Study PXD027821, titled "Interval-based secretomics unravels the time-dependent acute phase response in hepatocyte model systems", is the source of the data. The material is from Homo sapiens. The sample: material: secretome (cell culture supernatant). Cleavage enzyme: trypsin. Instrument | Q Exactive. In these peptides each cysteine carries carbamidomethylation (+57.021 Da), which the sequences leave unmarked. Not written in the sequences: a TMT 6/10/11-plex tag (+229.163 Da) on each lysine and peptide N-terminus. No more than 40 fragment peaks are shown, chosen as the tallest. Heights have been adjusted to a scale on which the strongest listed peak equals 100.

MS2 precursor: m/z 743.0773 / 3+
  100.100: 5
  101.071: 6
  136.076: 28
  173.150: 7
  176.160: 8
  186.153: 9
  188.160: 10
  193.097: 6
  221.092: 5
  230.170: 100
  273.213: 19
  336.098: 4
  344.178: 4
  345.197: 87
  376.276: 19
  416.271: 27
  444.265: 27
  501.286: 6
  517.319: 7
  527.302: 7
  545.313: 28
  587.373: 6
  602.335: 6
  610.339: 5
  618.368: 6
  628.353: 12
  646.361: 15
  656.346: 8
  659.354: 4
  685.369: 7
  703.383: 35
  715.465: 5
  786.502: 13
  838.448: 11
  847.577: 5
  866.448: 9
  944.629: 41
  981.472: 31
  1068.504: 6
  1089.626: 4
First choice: DVTTGYDSSQPNKK (very high)
Mods: only the fixed ones | Molecular formula: C88[13C]12H162N21[15N]3O32 | Calculated mass: 2226.2101 Da | Mass error: +0.0 ppm | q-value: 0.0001 | Protein's organism: Homo sapiens | Precursor neutral mass: 2226.210 Da | Stretches of unproven order: S9-Q10, N12-K13
Identified fragments: {"101.071": "imm(Q)", "136.076": "imm(Y)", "193.097": "internal GY-CO", "221.092": "internal GY", "230.170": "tag ion", "345.197": "b1", "376.276": "y1", "416.271": "a2", "444.265": "b2", "517.319": "a3", "527.302": "b3-H2O", "545.313": "b3", "618.368": "a4", "628.353": "b4-H2O", "646.361": "b4", "685.369": "b5-H2O", "703.383": "b5", "838.448": "a6", "847.577": "y3", "866.448": "b6", "944.629": "y4", "981.472": "b7", "1068.504": "b8"}